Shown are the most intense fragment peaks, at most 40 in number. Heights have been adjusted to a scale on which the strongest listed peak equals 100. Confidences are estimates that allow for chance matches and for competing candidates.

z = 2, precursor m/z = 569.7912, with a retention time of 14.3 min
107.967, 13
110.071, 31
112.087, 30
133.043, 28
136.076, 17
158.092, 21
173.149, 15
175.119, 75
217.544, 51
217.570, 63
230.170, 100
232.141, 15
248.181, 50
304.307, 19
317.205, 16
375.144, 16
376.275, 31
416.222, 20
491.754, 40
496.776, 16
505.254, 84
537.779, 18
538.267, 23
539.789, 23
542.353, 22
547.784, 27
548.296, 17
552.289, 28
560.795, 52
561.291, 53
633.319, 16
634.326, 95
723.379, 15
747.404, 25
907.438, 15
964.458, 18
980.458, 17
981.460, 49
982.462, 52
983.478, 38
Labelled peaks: 175.119 (y(1) +R) | 232.141 (y(2) +G) | 505.254 (y(4) +LC[+57.0215]) | 317.205 (b(1) +[+229.1629]-S) | 634.326 (b(4) +TTD) | 747.404 (b(5) +L) | 907.438 (b(6) +C[+57.0215]) | 964.458 (b(7) +G) | 158.092 (y(1)-17) | 375.144 (y(3)-17) | 560.795 (parent-18^2+) | 112.087 (imm. R-17) | 133.043 (imm. C(cam)) | 230.170 (cleaved tag) | 561.291 (parent-18^2+ 13C)
Hits:
* [+229.1629]-STTDLC[+57.0215]GR	98%
Calculated monoisotopic mass: 1137.5651 Da
Error: +2.4 ppm
Explained intensity: 47%
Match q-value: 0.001
Source protein: Mitochondrial tRNA methylthiotransferase CDK5RAP1 (Cdk5rap1, Q9JLH6)
Location: 516-523
Organism: Rattus norvegicus
Observed mass: 1137.568 Da
Order taken from the database: T2-D4

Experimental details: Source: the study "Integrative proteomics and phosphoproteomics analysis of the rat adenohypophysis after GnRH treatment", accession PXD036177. The biological material was derived from Rattus norvegicus. The sample: material: adenohypophysis; multiplexed conditions: negative control and GnRH (gonadorelin) treated. For digestion, trypsin was used. Spectra were acquired by HCD fragmentation; the instrument was Q Exactive HF.